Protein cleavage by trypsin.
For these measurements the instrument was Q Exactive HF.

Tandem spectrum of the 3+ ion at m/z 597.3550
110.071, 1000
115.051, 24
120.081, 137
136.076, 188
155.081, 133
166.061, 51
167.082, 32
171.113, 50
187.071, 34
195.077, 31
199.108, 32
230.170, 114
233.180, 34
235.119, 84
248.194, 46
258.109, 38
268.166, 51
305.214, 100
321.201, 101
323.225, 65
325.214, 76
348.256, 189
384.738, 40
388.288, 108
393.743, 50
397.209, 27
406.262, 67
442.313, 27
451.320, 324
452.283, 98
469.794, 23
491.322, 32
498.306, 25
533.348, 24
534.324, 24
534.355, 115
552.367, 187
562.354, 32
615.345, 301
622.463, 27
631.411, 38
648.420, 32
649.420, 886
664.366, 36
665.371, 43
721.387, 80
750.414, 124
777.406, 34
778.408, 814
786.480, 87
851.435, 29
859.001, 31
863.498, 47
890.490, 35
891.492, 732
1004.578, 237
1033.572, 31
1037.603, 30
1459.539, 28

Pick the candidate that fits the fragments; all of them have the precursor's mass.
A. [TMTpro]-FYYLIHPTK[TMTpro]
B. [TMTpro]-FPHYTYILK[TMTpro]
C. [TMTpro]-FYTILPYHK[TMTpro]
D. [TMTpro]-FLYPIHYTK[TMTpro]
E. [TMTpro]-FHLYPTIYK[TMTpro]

A = [TMTpro]-FYYLIHPTK[TMTpro].

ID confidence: very high
Peak assignments: imm. H at 110.071; imm. F at 120.081; imm. Y at 136.076; internal PT-CO at 171.113; internal PT at 199.108; internal HP at 235.119; cleaved tag at 305.214; y3++ at 325.214; y4-H2O++ at 384.738; y4++ at 393.743; y1+ at 451.320; b1+ at 452.283; y2-H2O+ at 534.355; y2+ at 552.367; b2+ at 615.345; y3-H2O+ at 631.411; y3+ at 649.420; a3+ at 750.414; b3+ at 778.408; y4+ at 786.480; a4+ at 863.498; b4+ at 891.492; b5+ at 1004.578